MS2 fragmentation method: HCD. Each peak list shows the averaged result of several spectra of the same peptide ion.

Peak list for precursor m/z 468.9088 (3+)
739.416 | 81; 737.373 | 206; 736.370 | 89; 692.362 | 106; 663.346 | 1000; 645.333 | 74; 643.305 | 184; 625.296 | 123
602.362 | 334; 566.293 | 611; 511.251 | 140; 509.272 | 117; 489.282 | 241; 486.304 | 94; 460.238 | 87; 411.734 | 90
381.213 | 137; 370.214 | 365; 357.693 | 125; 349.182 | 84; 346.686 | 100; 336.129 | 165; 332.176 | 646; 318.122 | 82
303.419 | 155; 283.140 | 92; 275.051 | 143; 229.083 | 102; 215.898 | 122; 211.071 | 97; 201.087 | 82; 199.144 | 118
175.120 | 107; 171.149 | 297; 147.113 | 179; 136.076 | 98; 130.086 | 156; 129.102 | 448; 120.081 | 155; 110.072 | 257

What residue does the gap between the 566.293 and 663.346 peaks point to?
The observed gap, 97.053, agrees with the residue mass of proline (P), 97.053.

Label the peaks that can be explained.
147.113 y1 +K | 381.213 y3 +SF | 509.272 y5 +GA | 566.293 y6 +G | 663.346 y7 +P | 332.176 y7^2 | 229.083 b2 +[Acetyl]-AD | 643.305 b6 | 129.102 y1-H2O | 130.086 y1-NH3 | 645.333 y7-H2O | 211.071 b2-H2O | 511.251 b5-H2O | 625.296 b6-H2O | 201.087 a2 | 283.140 internal PGGA | 120.081 Imm-F

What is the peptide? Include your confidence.
[Acetyl]-ADTKANVPGGASFK
Conf.: 98%

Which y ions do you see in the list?
y1, y3, y5, y6 and y7.

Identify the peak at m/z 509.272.
m/z 509.272 is assigned as y5, that is, the last 5 residues (GASFK), charge 1+.

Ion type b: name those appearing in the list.
b2 and b6.

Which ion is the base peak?
At m/z 663.346: y7, corresponding to the last 7 residues (PGGASFK), charge 1+.